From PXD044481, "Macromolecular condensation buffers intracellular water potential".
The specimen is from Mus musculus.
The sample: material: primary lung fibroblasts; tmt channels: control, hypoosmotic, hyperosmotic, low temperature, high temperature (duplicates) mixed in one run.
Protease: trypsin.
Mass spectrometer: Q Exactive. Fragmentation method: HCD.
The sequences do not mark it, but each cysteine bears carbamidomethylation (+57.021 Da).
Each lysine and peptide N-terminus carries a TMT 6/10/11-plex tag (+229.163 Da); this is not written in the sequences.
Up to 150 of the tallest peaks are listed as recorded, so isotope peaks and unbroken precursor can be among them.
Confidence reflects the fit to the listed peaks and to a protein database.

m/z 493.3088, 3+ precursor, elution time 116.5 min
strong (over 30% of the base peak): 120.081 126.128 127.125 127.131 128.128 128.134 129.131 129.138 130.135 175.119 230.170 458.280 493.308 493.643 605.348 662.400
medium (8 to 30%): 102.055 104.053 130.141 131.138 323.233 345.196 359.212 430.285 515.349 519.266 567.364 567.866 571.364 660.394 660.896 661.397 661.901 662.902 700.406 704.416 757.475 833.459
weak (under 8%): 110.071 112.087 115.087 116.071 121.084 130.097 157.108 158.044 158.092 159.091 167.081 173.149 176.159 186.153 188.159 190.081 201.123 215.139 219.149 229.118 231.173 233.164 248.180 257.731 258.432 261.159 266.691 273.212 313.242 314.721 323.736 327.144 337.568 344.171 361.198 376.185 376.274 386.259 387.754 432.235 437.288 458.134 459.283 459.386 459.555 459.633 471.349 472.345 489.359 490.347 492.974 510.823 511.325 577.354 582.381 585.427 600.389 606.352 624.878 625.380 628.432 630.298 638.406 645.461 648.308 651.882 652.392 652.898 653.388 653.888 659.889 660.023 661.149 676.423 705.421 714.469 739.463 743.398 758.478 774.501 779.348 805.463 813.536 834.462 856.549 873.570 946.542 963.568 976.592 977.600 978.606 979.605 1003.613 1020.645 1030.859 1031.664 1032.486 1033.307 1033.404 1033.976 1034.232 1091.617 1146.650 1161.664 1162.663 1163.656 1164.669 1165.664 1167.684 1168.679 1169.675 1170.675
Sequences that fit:
1. DLFVELKR (confidence 99%)
Modifications: only the fixed ones; Formula: C63[13C]8H118N14[15N]2O17; Mass error: -1.6 ppm; Share of listed intensity explained: 74%; Cleavages seen: 7 of 7; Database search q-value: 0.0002; Source protein: Glypican-4 (Gpc4, P51655); Protein positions: 141-148
Assignments: 102.055 is immonium E, 112.087 is immonium R-NH3, 120.081 is immonium F, 121.084 is immonium F M+1, 126.128 is reporter ion, 127.125 is reporter ion, 127.131 is reporter ion, 128.128 is reporter ion, 128.134 is reporter ion, 129.131 is reporter ion, 129.138 is reporter ion, 130.135 is reporter ion, 130.141 is reporter ion, 131.138 is reporter ion, 157.108 is y_1-H2O+, 158.092 is y_1-NH3+, 175.119 is y_1+, 201.123 is internal VE-CO, 229.118 is internal VE, 230.170 is tag ion, 231.173 is tag ion M+1, 233.164 is internal LF-CO, 261.159 is internal LF, 266.691 is y_2++, 314.721 is y_3-NH3++, 323.233 is y_3++, 323.736 is y_3++ M+1, 345.196 is b_1+, 376.185 is internal FVE, 387.754 is y_4++, 430.285 is a_2+, 437.288 is y_5++, 458.280 is b_2+, 459.283 is b_2+ M+1, 471.349 is internal LK, 493.308 is parent+++, 493.643 is parent+++ M+1, 510.823 is y_6++, 511.325 is y_6++ M+1, 515.349 is y_2-NH3+, 567.364 is y_7++, 567.866 is y_7++ M+1, 577.354 is a_3+, 582.381 is internal ELK-H2O, 600.389 is internal ELK, 605.348 is b_3+, 606.352 is b_3+ M+1, 628.432 is y_3-NH3+, 645.461 is y_3+, 676.423 is a_4+, 704.416 is b_4+, 705.421 is b_4+ M+1, 739.463 is parent++, 757.475 is y_4-NH3+, 758.478 is y_4-NH3+ M+1, 774.501 is y_4+, 805.463 is a_5+, 833.459 is b_5+, 834.462 is b_5+ M+1, 856.549 is y_5-NH3+, 873.570 is y_5+, 946.542 is b_6+, 1003.613 is y_6-NH3+, 1020.645 is y_6+
Probable second peptide in the scan: EVLEMESAWR (3+), giving 361.198 is y_2+, 432.235 is y_3+, 519.266 is y_4+, 571.364 is b_3+, 648.308 is y_5+, 700.406 is b_4+, 779.348 is y_6+